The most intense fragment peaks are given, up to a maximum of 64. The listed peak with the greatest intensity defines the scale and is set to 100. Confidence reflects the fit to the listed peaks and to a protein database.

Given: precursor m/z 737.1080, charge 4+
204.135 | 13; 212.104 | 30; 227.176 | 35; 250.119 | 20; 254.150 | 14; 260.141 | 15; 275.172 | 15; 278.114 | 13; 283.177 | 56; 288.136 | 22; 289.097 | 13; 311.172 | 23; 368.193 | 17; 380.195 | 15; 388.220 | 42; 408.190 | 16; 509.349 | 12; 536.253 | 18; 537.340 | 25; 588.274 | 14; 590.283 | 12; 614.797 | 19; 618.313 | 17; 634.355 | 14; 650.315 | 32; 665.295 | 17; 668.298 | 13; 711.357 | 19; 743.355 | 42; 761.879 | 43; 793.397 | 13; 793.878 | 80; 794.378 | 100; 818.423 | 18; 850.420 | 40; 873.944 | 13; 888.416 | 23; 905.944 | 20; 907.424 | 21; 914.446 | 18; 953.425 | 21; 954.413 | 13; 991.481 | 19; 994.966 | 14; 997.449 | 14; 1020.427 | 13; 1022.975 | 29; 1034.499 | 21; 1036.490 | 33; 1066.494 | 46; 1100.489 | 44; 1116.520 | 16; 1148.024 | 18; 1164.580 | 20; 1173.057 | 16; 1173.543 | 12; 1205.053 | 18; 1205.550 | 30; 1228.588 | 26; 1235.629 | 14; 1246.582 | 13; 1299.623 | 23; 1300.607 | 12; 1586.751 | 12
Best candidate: LLGPGVNYSGC[+57.0215]QITWAKFC[+57.0215]KENM[+15.9949]AGK
Probability: 99%
Modifications: carbamidomethylation on C11, carbamidomethylation on C19 and oxidation on M23 | Molecular formula: C129H201N35O38S3 | Intensity explained: 80% | Measured neutral mass: 2944.403 Da
Annotated peaks:
mz,ion
204.135,y_2
212.104,internal GPG
227.176,b_2
250.119,internal NY-28
254.150,internal PGV
260.141,internal TW-28
275.172,y_3
278.114,internal NY
288.136,internal TW
289.097,internal C[+57.0215]Q
311.172,internal GPGV
368.193,internal PGVN
509.349,a_6
536.253,y_5
537.340,b_6
614.797,y_10^2
618.313,y_11-64^2
634.355,b_7-17
650.315,y_11^2
665.295,y_6
711.357,y_12-64^2
743.355,y_12^2
761.879,y_13-64^2
793.397,y_7
793.878,y_13^2
794.378,y_13^2 13C
818.423,y_14-64^2
850.420,y_14^2
905.944,y_15-17^2
914.446,y_15^2
953.425,y_8
954.413,y_8 13C
1022.975,y_17^2
1034.499,y_18-64^2
1036.490,y_9-64
1066.494,y_18^2
1100.489,y_9
1148.024,y_19^2
1164.580,y_10-64
1173.057,y_20-64^2
1173.543,y_20-64^2 13C
1205.053,y_20^2
1205.550,y_20^2 13C
1228.588,y_10
1235.629,y_11-64
1246.582,b_12
1299.623,y_11
1300.607,y_11 13C
1586.751,y_13

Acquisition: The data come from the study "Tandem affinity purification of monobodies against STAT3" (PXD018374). The sample material stems from Homo sapiens. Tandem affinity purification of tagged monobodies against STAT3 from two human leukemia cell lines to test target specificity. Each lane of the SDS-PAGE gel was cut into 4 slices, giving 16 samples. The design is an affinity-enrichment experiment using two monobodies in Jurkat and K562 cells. The experiment used Q Exactive as its mass spectrometer.